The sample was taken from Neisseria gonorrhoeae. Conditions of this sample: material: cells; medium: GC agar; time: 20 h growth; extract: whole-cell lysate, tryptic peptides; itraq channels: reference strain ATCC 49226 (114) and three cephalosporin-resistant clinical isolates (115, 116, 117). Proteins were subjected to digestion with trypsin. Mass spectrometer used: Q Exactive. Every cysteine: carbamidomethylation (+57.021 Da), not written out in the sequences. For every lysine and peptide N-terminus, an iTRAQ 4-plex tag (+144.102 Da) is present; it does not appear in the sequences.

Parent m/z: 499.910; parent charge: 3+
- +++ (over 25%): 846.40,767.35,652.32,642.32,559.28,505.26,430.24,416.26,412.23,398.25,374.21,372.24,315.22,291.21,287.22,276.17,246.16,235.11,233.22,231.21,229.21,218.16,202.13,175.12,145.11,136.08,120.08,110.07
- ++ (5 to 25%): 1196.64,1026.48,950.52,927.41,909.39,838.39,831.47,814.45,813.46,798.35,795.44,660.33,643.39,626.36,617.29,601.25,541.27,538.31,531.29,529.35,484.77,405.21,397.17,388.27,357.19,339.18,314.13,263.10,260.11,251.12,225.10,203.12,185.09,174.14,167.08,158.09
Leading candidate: TPSETADFMQAR
Confidence in the match: very strong
Intensity explained: 55%; Cleavages seen: 9 of 11; Protein match: Glycine--tRNA ligase beta subunit (glyS, Q5F4Y7); Residues: 519-530; Measured neutral mass: 1496.708 Da
Fragment assignments:
ion	m/z
imm. F	120.08
cleaved tag	145.11
y1-NH3	158.09
internal-PS-H2O	167.08
y1	175.12
internal-PS	185.09
a1	218.16
internal-DF-CO	235.11
b1	246.16
internal-MQ	260.11
internal-DF	263.10
internal-PSE	314.13
a2	315.22
y3-NH3	357.19
y3	374.21
b3-H2O	412.23
b3	430.24
y4	505.26
a4	531.29
b4-H2O	541.27
b4	559.28
internal-PSETAD	601.25
b5-H2O	642.32
y5	652.32
b5	660.33
y6	767.35
y7	838.39
b7	846.40
Probably mixed in: GITINTSHVEYETETR, charge 4, m/z 499.26; its peaks: y2 276.17, y3 405.21, b3 416.26, b4 529.35, b5 643.39, b7 831.47, y7 927.41, y8 1026.48, b10 1196.64